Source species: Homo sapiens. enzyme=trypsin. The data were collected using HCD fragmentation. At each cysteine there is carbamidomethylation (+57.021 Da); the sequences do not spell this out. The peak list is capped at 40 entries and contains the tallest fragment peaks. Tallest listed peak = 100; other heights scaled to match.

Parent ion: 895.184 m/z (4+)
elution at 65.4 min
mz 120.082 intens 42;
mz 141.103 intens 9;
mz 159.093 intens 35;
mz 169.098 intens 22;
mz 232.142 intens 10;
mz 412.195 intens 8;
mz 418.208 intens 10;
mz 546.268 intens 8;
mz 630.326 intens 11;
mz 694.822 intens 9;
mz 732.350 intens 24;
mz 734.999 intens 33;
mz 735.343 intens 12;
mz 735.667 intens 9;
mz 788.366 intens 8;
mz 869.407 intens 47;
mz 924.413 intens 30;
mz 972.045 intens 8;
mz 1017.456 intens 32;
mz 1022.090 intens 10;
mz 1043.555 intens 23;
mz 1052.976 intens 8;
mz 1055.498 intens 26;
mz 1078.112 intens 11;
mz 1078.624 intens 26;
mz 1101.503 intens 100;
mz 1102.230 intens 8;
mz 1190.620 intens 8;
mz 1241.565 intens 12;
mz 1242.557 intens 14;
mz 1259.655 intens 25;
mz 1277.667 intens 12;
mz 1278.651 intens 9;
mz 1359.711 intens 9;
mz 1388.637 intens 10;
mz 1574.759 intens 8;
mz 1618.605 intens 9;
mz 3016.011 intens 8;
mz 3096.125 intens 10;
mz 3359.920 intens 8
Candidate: FGVFIHWGVFSVPAWGSEWFWWHWQGEGR
ID confidence: near certain, 99%
Competing matches: none in contention
Theoretical neutral mass: 3576.6734 Da; Explained intensity: 71%; Protein's organism: Homo sapiens; Neutral mass: 3576.707 Da; Residues whose order the peaks leave open: F1-V9, G16-W19, G26-E27, G28-R29
Fragment matches: 120.082 (immonium F); 141.103 (int(PA-CO)); 159.093 (immonium W); 169.098 (int(PA)); 232.142 (y2+); 418.208 (y4+); 546.268 (y5+); 630.326 (b11-H2O++); 694.822 (y10++); 732.350 (y6+); 869.407 (y7+); 924.413 (y14++); 1017.456 (y15++); 1043.555 (b9+); 1052.976 (y16++); 1055.498 (y8+); 1101.503 (y17++); 1190.620 (b10+); 1241.565 (y9+); 1259.655 (b11-H2O+); 1277.667 (b11+); 1388.637 (y10+)